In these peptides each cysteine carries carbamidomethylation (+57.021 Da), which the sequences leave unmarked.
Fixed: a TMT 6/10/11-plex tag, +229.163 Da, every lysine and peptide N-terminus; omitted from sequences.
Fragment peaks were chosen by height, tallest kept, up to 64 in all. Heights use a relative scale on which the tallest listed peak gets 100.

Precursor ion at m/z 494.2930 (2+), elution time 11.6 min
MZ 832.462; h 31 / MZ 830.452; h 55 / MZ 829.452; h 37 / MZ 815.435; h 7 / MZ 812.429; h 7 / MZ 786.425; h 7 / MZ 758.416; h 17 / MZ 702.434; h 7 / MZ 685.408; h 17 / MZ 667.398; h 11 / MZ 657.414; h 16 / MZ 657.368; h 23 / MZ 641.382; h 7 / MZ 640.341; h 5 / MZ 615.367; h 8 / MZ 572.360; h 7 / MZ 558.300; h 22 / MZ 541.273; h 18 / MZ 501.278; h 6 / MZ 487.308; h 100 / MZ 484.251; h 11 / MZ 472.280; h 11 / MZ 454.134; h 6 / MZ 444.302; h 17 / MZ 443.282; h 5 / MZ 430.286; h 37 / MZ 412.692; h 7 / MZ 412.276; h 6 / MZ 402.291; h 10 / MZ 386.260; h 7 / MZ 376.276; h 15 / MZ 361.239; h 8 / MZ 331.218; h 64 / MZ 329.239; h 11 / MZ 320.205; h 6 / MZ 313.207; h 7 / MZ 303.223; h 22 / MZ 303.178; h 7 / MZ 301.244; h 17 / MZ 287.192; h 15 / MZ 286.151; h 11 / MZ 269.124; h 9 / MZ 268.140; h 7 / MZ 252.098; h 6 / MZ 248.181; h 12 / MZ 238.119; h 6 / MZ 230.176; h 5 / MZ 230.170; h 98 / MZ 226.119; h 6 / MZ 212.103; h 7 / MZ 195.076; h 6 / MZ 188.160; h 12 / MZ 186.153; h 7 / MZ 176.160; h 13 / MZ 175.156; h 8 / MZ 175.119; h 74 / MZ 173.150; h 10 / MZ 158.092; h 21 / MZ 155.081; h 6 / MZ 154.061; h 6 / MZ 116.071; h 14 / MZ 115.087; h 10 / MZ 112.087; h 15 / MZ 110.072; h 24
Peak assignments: immonium R-NH3 112.087 | int. GP 155.081 | y1-NH3 158.092 | y1 175.119 | tag ion 230.170 | y2-NH3 286.151 | y2 303.178 | a1 303.223 | b1 331.218 | a2 402.291 | b2-H2O 412.276 | b2 430.286 | y4-NH3 484.251 | b3 487.308 | y4 501.278 | y5-NH3 541.273 | y5 558.300 | y6-NH3 640.341 | y6 657.368 | a5 657.414 | b5-H2O 667.398 | b5 685.408
Candidates, best first:
  TVGPTQR, probability 99%
PTMs: only the fixed ones
Elemental formula: C39[13C]4H75N12[15N]O13
Calculated monoisotopic mass: 986.5712 Da
Matched intensity: 55%
Bond coverage: 5 of 6
From protein: Protein YIPF3 (YIPF3, Q9GZM5)
Protein's organism: Homo sapiens
Measured neutral mass: 986.571 Da

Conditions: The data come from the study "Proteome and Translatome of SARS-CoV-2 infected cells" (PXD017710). Source species: Homo sapiens. Experimental condition: run type: fraction series; material: cells; fraction: 4. For digestion, trypsin was used. Acquisition details: instrument Q Exactive HF, fragmentation HCD.